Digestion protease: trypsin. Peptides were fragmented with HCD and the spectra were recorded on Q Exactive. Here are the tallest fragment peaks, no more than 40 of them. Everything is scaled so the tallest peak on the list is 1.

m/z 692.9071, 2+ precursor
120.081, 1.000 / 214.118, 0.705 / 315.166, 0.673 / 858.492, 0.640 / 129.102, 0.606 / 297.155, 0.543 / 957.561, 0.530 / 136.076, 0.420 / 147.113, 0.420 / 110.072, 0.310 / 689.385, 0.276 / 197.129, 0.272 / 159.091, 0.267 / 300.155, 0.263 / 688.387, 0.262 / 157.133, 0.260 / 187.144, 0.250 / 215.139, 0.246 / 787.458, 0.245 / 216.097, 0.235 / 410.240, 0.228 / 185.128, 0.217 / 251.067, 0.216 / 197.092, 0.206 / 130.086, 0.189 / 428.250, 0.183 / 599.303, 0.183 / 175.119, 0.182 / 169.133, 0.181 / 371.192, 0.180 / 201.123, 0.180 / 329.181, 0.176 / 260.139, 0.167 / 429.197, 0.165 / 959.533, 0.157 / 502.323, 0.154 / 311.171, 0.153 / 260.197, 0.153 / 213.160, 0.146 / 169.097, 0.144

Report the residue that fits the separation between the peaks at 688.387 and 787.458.
The spacing of 99.071 matches valine (V), whose residue mass is 99.068.

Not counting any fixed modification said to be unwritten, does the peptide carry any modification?
The answer is no.

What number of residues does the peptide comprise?
Residue count: 13.

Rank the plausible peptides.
{"VNTLVAVADELIK": "99%"}

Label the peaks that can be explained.
y(1): 147.113
y(2): 260.197
y(4): 502.323
y(6): 688.387
y(7): 787.458
y(8): 858.492
y(9): 957.561
b(2): 214.118
b(3): 315.166
b(4): 428.250
y(1)-H2O: 129.102
y(1)-NH3: 130.086
b(2)-NH3: 197.092
b(3)-H2O: 297.155
b(4)-H2O: 410.240
internal TL-CO: 187.144
internal TL-H2O: 197.129
internal LV: 213.160
internal TL: 215.139
internal NT: 216.097
internal NTL-H2O: 311.171
internal NTL: 329.181
internal ADEL: 429.197

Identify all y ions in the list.
y1, y2, y4, y6, y7, y8 and y9.

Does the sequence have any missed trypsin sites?
No.